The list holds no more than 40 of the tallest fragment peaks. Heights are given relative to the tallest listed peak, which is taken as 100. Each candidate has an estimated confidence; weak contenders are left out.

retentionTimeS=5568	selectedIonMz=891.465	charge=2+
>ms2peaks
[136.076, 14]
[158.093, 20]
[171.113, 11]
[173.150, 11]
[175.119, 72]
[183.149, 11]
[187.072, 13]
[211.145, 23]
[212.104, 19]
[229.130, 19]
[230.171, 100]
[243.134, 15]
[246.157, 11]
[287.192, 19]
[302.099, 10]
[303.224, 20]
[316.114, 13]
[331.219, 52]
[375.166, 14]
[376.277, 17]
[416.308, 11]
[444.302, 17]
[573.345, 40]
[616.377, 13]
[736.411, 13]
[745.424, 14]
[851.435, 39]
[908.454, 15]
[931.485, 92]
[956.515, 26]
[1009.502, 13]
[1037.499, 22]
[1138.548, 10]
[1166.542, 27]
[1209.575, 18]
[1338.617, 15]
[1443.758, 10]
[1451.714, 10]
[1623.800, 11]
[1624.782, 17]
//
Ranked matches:
- (tmt)-TLEYDGEEISGLAR (confidence 99%)
Formula: C74[13C]4H125N18[15N]O28; Calculated mass: 1780.9046 Da; Share of listed intensity explained: 81%; Cleavages seen: 10 of 13; Source protein: Semaphorin-6D (Sema6d, Q76KF0); Position in protein: 152-165; Neutral mass: 1780.915 Da; Order taken from the database: I9-L12
Peak labels:
y1 175.119
y2 246.157
y6 616.377
y7 745.424
y9 931.485
y11 1209.575
y12 1338.617
y13 1451.714
b1 331.219
b2 444.302
b3 573.345
b4 736.411
b5 851.435
b6 908.454
b7 1037.499
b8 1166.542
y1-NH3 158.093
y2-NH3 229.130
a1 303.224
a2 416.308
a7 1009.502
a8 1138.548
internal GL 171.113
internal GE 187.072
internal LE 243.134
internal DGE 302.099
internal GEE 316.114
immonium Y 136.076
cleaved tag 230.171

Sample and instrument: The origin of the sample is Mus musculus. The proteins underwent trypsin digestion. Instrument for these spectra: Orbitrap Fusion Lumos.